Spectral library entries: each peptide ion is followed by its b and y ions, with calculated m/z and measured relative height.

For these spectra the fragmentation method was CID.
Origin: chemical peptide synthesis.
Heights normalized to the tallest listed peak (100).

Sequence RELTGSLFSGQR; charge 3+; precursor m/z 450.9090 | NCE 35
(175.119,14.01)[y1] (200.121,1.16)[b3^2] (224.119,5.18)[y4^2]
(279.156,0.95)[b5^2] (286.151,3.59)[b2] (297.653,52.39)[y5^2]
(303.178,8.33)[y2] (322.672,12.51)[b6^2] (354.195,7.85)[y6^2]
(360.199,63.38)[y3] (379.214,58.15)[b7^2] (399.235,2.82)[b3]
(447.231,46.92)[y4] (476.746,0.32)[y9^2] (496.264,91.60)[b9^2]
(500.283,5.48)[b4] (524.775,5.27)[b10^2] (557.304,4.38)[b5]
(588.804,4.48)[b11^2] (594.299,100.00)[y5] (644.336,37.89)[b6]
(707.383,1.93)[y6] (757.420,63.72)[b7] (794.416,0.41)[y7]
(851.437,2.30)[y8] (904.489,2.87)[b8]

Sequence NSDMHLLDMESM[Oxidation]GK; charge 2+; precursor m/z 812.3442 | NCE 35
(317.109,8.33)[b3] (351.170,2.68)[y3] (406.192,0.87)[b7^2]
(407.159,1.18)[y7^2] (438.202,17.22)[y4] (448.150,3.79)[b4]
(520.244,2.62)[y9^2] (529.226,1.90)[b9^2] (567.244,14.29)[y5]
(585.209,29.69)[b5] (588.773,17.57)[y10^2] (593.747,2.26)[b10^2]
(637.263,4.80)[b11^2] (654.293,36.30)[y11^2] (698.285,97.46)[y6]
(698.293,97.46)[b6] (710.781,0.83)[b12^2] (711.807,16.21)[y12^2]
(739.291,4.38)[b13^2] (755.323,10.47)[y13^2] (813.312,0.23)[y7]
(926.396,100.00)[y8] (926.404,100.00)[b8] (1039.480,38.99)[y9]
(1057.444,10.64)[b9] (1176.539,23.47)[y10] (1186.487,16.56)[b10]
(1273.519,5.00)[b11] (1307.579,4.49)[y11] (1420.554,3.25)[b12]
(1422.606,3.20)[y12] (1477.576,10.11)[b13] (1509.638,0.44)[y13]

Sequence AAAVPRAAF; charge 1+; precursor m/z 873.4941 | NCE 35
(308.160,37.96)[y3] (313.187,4.55)[b4] (410.240,2.15)[b5]
(464.262,3.78)[y4] (561.314,100.00)[y5] (566.341,69.09)[b6]
(637.378,27.54)[b7] (660.383,18.13)[y6] (708.415,49.98)[b8]
(731.420,14.72)[y7] (802.457,4.82)[y8]

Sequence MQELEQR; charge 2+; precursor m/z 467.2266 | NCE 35
(175.119,2.32)[y1] (260.106,32.74)[b2] (273.156,0.19)[y4^2]
(303.178,14.36)[y2] (337.677,0.20)[y5^2] (389.149,16.50)[b3]
(401.706,12.27)[y6^2] (432.220,15.00)[y3] (502.233,5.95)[b4]
(545.304,23.06)[y4] (631.276,5.74)[b5] (674.347,100.00)[y5]
(759.334,1.84)[b6] (802.405,11.24)[y6]

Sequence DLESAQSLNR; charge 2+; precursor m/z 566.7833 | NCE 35
(175.119,5.00)[y1] (229.118,26.90)[b2] (289.162,32.32)[y2]
(309.172,0.52)[y5^2] (344.690,0.34)[y6^2] (358.161,27.32)[b3]
(388.206,0.54)[y7^2] (402.246,19.41)[y3] (445.193,14.79)[b4]
(452.728,27.25)[y8^2] (489.278,68.07)[y4] (509.270,3.50)[y9^2]
(516.230,25.76)[b5] (617.337,72.51)[y5] (644.289,30.00)[b6]
(688.374,33.42)[y6] (731.321,11.74)[b7] (775.406,100.00)[y7]
(844.405,20.76)[b8] (904.448,47.83)[y8] (958.448,9.75)[b9]
(1017.532,0.05)[y9]

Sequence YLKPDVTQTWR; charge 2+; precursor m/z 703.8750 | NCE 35
(277.155,1.52)[b2] (346.180,0.04)[y5^2] (361.198,0.72)[y2]
(405.250,2.08)[b3] (409.226,0.02)[b7^2] (453.227,0.02)[y7^2]
(462.246,1.01)[y3] (473.256,0.06)[b8^2] (501.754,3.05)[y8^2]
(502.302,3.05)[b4] (565.801,41.38)[y9^2] (590.305,1.44)[y4]
(616.819,0.07)[b10^2] (617.329,2.60)[b5] (622.343,1.75)[y10^2]
(691.352,3.77)[y5] (716.398,1.26)[b6] (790.421,6.45)[y6]
(817.445,0.60)[b7] (905.448,2.92)[y7] (945.504,0.70)[b8]
(1002.500,100.00)[y8] (1046.552,0.50)[b9] (1130.595,4.21)[y9]
(1232.631,0.70)[b10] (1243.679,0.07)[y10]

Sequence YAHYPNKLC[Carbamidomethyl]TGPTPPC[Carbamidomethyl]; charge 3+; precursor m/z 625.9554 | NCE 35
(179.048,0.57)[y1] (186.587,0.05)[b3^2] (235.108,0.35)[b2]
(268.119,0.16)[b4^2] (276.101,7.49)[y2] (372.167,1.79)[b3]
(373.154,37.30)[y3] (474.202,0.55)[y4] (494.256,1.35)[b8^2]
(535.230,3.05)[b4] (571.254,1.87)[y5] (574.271,2.85)[b9^2]
(632.283,0.19)[b5] (653.306,3.00)[b11^2] (671.318,0.89)[y12^2]
(701.832,0.77)[b12^2] (729.324,1.02)[y7] (746.326,0.72)[b6]
(752.356,100.00)[b13^2] (752.850,100.00)[y13^2] (800.882,7.32)[b14^2]
(821.379,0.84)[y14^2] (849.409,2.54)[b15^2] (856.898,0.46)[y15^2]
(874.421,0.32)[b7] (889.354,0.70)[y8] (987.505,0.16)[b8]
(1002.438,0.18)[y9] (1147.535,0.11)[b9] (1305.604,0.05)[b11]
(1402.657,0.03)[b12]

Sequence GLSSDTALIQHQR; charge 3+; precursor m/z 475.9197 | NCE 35
(171.113,6.66)[b2] (175.119,0.19)[y1] (258.145,1.31)[b3]
(284.651,0.15)[y4^2] (303.178,0.44)[y2] (341.193,0.69)[y5^2]
(345.177,0.42)[b4] (397.735,1.37)[y6^2] (433.254,0.62)[y7^2]
(440.236,0.84)[y3] (460.204,0.81)[b5] (483.778,1.50)[y8^2]
(541.291,3.24)[y9^2] (561.251,0.61)[b6] (562.291,0.45)[b11^2]
(568.295,0.40)[y4] (584.807,6.38)[y10^2] (628.323,100.00)[y11^2]
(632.289,0.46)[b7] (681.379,0.25)[y5] (684.865,0.28)[y12^2]
(745.373,0.22)[b8] (966.548,0.04)[y8]

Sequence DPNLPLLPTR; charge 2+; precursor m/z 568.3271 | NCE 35
(175.119,0.26)[y1] (213.087,2.31)[b2] (276.167,0.19)[y2]
(300.197,0.17)[y5^2] (327.130,13.12)[b3] (348.724,3.00)[y6^2]
(373.219,12.27)[y3] (405.266,1.40)[y7^2] (440.214,47.02)[b4]
(462.287,0.69)[y8^2] (486.303,3.22)[y4] (510.814,3.96)[y9^2]
(537.267,1.02)[b5] (599.388,1.50)[y5] (650.351,1.80)[b6]
(696.440,100.00)[y6] (763.435,9.27)[b7] (809.524,4.57)[y7]
(860.488,0.12)[b8] (923.567,1.58)[y8] (961.535,0.34)[b9]

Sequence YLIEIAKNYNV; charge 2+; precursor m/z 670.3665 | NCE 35
(232.129,19.67)[y2] (277.155,48.41)[b2] (319.169,0.16)[y5^2]
(390.239,25.37)[b3] (395.193,7.21)[y3] (411.229,0.98)[y7^2]
(416.252,0.97)[b7^2] (473.274,6.34)[b8^2] (509.235,9.96)[y4]
(519.281,56.54)[b4] (532.293,19.75)[y9^2] (554.805,11.77)[b9^2]
(632.365,64.26)[b5] (637.330,55.47)[y5] (703.403,53.22)[b6]
(708.367,100.00)[y6] (821.452,46.78)[y7] (831.497,15.89)[b7]
(945.540,20.63)[b8] (950.494,49.76)[y8] (1063.578,40.33)[y9]
(1108.604,66.80)[b9] (1176.662,1.09)[y10] (1222.647,9.28)[b10]

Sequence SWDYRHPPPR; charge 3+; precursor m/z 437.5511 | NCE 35
(175.119,3.29)[y1] (185.116,2.94)[y3^2] (233.642,57.08)[y4^2]
(272.172,5.66)[y2] (274.119,13.01)[b2] (302.172,1.49)[y5^2]
(354.659,0.84)[b5^2] (369.224,22.34)[y3] (380.222,3.21)[y6^2]
(389.146,7.82)[b3] (423.188,32.25)[b6^2] (461.754,36.65)[y7^2]
(466.277,36.21)[y4] (471.714,1.31)[b7^2] (519.267,100.00)[y8^2]
(552.209,0.27)[b4] (568.767,0.54)[b9^2] (603.336,2.37)[y5]
(612.307,4.99)[y9^2] (708.310,3.31)[b5] (759.437,0.28)[y6]
(845.369,28.42)[b6]

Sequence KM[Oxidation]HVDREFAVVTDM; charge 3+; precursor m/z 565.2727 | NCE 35
(207.102,0.07)[b3^2] (265.085,9.46)[y2] (276.138,0.35)[b2]
(314.150,0.77)[b5^2] (366.133,7.07)[y3] (392.200,0.24)[b6^2]
(413.197,0.66)[b3] (465.201,5.94)[y4] (512.265,1.42)[b4]
(530.256,2.37)[b8^2] (564.270,0.02)[y5] (591.777,0.45)[y10^2]
(615.308,23.14)[b10^2] (627.292,0.87)[b5] (635.307,1.23)[y6]
(641.311,1.33)[y11^2] (664.843,65.58)[b11^2] (709.840,0.57)[y12^2]
(715.366,31.93)[b12^2] (772.880,100.00)[b13^2] (782.375,5.61)[y7]
(783.358,4.41)[y13^2] (783.393,4.41)[b6] (911.418,0.13)[y8]
(912.436,0.15)[b7] (1059.504,0.04)[b8] (1067.519,0.05)[y9]
(1130.541,0.13)[b9] (1229.609,0.04)[b10]